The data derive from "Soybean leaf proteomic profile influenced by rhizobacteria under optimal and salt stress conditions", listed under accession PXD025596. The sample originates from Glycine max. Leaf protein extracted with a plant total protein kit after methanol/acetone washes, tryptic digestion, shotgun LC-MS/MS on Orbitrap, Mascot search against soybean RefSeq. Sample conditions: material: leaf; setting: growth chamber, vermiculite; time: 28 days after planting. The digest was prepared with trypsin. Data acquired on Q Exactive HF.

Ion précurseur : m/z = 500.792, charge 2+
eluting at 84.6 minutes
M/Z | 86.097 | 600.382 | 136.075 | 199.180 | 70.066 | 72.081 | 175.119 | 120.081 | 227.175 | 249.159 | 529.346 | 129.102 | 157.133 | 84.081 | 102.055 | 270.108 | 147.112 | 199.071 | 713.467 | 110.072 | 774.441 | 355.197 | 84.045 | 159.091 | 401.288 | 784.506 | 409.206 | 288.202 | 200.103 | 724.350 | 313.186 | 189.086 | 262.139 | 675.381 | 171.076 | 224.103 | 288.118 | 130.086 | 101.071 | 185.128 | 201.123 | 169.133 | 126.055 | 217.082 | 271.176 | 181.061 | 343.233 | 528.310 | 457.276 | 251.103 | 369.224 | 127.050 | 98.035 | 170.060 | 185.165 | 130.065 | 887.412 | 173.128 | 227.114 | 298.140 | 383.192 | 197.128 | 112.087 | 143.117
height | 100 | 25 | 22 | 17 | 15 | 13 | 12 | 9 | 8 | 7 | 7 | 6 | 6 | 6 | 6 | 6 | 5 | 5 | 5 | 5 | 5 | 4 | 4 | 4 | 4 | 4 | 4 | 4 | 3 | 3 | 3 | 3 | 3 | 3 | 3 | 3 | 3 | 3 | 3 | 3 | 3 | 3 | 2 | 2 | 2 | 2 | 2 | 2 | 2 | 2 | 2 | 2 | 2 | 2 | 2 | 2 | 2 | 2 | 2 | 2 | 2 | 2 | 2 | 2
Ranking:
1. ESAIAQIIR (almost certain)
Molecular formula: C43H77N13O14
Calculated mass: 999.5713 Da
Intensity explained: 59%
Bonds covered: 7 of 8
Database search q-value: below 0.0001
Assignments:
84.05,E-H2O immonium
86.10,L/I immonium
101.07,Q immonium
102.06,a1
112.09,R-NH3 immonium
157.13,int. AI-CO
175.12,y1
185.13,int. AI
189.09,a2
199.07,b2-H2O
199.18,int. II-CO
200.10,int. AQ
217.08,b2
227.18,int. II
270.11,b3-H2O
271.18,y2-NH3
288.12,b3
288.20,y2
313.19,int. IAQ
383.19,b4-H2O
401.29,y3
529.35,y4
600.38,y5
713.47,y6
784.51,y7